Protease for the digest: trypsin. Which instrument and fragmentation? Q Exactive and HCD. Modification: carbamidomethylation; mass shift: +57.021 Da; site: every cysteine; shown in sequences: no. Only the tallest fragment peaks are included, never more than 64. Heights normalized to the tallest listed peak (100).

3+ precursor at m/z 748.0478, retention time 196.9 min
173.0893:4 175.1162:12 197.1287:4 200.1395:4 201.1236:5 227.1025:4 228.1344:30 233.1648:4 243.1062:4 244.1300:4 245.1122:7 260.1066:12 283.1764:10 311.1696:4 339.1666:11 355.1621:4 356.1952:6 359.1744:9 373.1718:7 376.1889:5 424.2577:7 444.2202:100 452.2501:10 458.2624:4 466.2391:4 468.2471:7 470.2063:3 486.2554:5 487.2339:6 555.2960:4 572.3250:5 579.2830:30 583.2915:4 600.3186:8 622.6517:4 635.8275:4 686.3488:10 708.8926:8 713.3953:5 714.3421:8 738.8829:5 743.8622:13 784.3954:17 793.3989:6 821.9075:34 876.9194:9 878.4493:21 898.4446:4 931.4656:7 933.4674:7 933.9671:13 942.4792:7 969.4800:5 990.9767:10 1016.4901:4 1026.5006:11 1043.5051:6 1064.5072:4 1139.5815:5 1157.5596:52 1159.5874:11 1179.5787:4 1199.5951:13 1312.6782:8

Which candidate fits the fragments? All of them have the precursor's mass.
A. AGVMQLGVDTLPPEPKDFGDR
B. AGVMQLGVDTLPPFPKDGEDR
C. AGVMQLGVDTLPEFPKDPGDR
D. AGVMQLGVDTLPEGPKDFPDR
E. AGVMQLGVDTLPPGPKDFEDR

Answer: C
b and y ions matched in the spectrum: 14 for A, 14 for B, 18 for C, 16 for D and 14 for E.

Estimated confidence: 0.99
Annotation: 444.2202: y4 | 1157.5596: y10 | 821.9075: y15 2+ | 579.2830: y10 2+ | 228.1344: b3 | 878.4493: y16 2+ | 784.3954: y7 | 743.8622: y13 2+ | 933.9671: y17-NH3 2+ | 260.1066: internal MQ | 175.1162: y1 | 686.3488: y12 2+ | 359.1744: b4 | 600.3186: b6 | 714.3421: internal PEFPKD | 931.4656: y8 | 933.4674: y17-H2O 2+ | 942.4792: y17 2+ | 373.1718: internal GVDT | 793.3989: y14 2+ | 487.2339: b5 | 572.3250: a6 | 227.1025: internal PE | 244.1300: internal KD | 583.2915: b6-NH3 | 635.8275: y11 2+ | 200.1395: a3 | 466.2391: y8 2+ | 470.2063: b5-NH3